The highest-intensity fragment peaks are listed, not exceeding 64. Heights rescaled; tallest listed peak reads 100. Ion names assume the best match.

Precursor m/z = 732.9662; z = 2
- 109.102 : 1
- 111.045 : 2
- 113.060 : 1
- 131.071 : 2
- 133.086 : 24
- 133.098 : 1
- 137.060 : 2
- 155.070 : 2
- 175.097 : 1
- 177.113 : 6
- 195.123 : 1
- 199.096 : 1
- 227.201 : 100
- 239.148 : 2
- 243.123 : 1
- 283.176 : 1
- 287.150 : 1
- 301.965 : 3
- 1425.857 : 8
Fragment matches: nothing assigned
Sequence: not identified
Observed mass: 1463.918 Da

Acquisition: Sample conditions: organism: microbial community (aerobic granular sludge); extract: cation exchange resin layer extraction, protein. Peptides were produced with trypsin as the protease. MS/MS acquired on Q Exactive HF.